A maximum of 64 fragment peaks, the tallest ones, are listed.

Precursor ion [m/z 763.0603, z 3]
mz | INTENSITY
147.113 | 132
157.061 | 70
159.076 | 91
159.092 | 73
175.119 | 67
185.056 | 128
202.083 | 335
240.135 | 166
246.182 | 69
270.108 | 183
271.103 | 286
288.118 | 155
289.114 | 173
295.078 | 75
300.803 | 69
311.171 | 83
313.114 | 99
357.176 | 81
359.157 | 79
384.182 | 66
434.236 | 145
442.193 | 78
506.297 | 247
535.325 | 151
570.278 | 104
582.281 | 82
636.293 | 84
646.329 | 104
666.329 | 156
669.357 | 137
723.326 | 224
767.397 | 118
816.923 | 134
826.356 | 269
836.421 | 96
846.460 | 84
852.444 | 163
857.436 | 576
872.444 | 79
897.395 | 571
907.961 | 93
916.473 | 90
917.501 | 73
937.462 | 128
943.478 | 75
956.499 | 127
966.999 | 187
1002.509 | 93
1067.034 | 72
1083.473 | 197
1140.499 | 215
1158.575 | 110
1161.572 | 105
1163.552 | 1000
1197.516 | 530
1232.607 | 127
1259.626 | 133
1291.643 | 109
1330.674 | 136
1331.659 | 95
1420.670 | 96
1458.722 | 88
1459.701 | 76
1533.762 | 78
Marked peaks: 147.11 [y1]; 185.06 [b2-NH3]; 202.08 [b2]; 271.10 [b3-H2O]; 289.11 [b3]; 384.18 [b4-H2O]; 535.33 [y4]; 767.40 [y6-H2O]; 872.44 [y7]; 907.96 [y17++]; 943.48 [y18++]; 1158.58 [y10]; 1259.63 [y11]; 1330.67 [y12]; 1458.72 [y13]
Peptide: SNSIAAVSVQATGTQSSYPYKK, confident
Elemental formula: C99H159N27O35
Mass error: +4.3 ppm
Bond coverage: 11 of 21
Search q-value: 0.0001
Protein match: Ribokinase (Rbks, A6HA35)
Position in protein: 295-316
Precursor neutral mass: 2286.159 Da

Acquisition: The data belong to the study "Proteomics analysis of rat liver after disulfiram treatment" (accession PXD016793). This sample is of Rattus norvegicus origin. The proteins underwent trypsin digestion. The instrument was Q Exactive, and the fragmentation method was HCD.